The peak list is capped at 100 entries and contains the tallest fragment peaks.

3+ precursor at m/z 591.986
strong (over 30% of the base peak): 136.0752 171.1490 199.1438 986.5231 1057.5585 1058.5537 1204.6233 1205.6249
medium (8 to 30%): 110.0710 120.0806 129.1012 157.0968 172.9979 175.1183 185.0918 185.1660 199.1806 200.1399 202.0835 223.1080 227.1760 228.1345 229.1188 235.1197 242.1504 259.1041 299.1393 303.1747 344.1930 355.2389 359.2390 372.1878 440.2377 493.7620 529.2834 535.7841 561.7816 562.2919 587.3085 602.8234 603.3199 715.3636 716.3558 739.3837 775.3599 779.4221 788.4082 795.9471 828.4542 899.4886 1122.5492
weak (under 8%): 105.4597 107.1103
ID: VVGSNIFASALQFHQR - confident
Modifications: none
Monoisotopic mass: 1772.9322 Da
Explained intensity: 72%
Cleavages seen: 11 of 15
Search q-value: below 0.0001
Measured neutral mass: 1772.936 Da
Order not shown by the fragments: G3-I6
Matched peaks:
110.07,Imm-H
120.08,Imm-F
129.10,internal VG-CO
157.10,internal VG
171.15,a_2
175.12,y_1
199.14,b_2
200.14,internal NI-CO
202.08,internal SN
228.13,internal NI
242.15,internal LQ
259.10,internal GSN
303.17,y_2
372.19,internal GSNI
440.24,y_3
493.76,y_8^2
529.28,y_9^2
587.31,y_4
602.82,y_10^2
603.32,y_10^2 isotope
715.36,y_5
788.41,y_14^2
828.45,y_6
899.49,y_7
986.52,y_8
1057.56,y_9
1058.55,y_9 isotope
1204.62,y_10
1205.62,y_10 isotope

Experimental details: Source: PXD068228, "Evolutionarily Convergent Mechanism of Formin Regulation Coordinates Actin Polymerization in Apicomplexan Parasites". Source organism: Toxoplasma gondii ME49. Experimental condition: strain: ME49; extract: in-gel tryptic digest. enzyme=trypsin. Spectra from Orbitrap Eclipse.